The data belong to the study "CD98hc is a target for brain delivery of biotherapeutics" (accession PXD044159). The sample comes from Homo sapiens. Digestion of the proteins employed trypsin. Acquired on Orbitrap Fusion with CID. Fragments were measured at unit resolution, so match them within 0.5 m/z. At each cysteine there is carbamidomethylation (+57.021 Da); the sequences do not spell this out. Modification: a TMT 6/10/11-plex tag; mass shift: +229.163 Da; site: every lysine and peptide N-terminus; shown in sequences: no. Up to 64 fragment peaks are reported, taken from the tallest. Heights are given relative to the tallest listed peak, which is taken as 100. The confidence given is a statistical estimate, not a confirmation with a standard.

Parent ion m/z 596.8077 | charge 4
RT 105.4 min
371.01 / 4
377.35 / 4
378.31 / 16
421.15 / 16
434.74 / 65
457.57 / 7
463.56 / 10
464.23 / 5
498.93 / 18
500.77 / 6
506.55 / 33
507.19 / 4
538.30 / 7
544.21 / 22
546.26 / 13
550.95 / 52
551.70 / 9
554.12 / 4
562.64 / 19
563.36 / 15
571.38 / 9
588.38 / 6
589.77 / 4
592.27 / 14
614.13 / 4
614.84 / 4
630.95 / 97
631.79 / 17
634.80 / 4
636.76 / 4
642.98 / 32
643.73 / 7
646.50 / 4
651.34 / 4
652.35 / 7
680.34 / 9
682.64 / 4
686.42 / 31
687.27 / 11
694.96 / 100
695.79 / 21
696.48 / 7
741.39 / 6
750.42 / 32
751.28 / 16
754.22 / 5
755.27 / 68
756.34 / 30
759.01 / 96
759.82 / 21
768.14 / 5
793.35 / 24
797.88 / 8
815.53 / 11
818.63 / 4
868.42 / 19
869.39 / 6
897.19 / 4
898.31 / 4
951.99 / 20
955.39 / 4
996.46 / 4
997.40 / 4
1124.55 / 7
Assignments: 377.35 is b1, 378.31 is b4++, 421.15 is y8+++, 434.74 is b5++, 463.56 is y9+++, 464.23 is b2, 498.93 is b6++, 506.55 is y10+++, 544.21 is y11+++, 550.95 is y7++, 562.64 is b7++, 592.27 is b3, 630.95 is y8++, 642.98 is b8++, 694.96 is y9++, 741.39 is y4, 755.27 is b4, 756.34 is b4 M+1, 759.01 is y10++, 815.53 is y11++, 868.42 is b5, 869.39 is b5 M+1, 897.19 is y12++, 951.99 is y13-H2O++, 955.39 is b13++, 996.46 is b6, 1124.55 is b7
Putative peptide: FSQYLQQCPFDEHVK
Confidence in the match: 0.99
Modified residues: only the fixed ones
Elemental formula: C103[13C]8H164N24[15N]2O30S
Theoretical neutral mass: 2383.2036 Da
Share of listed intensity explained: 69%
Cleavages seen: 10 of 14
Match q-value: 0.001
Precursor neutral mass: 2383.202 Da
Termini: one end was not made by the enzyme
Stretches of unproven order: P9-D11, E12-H13, V14-K15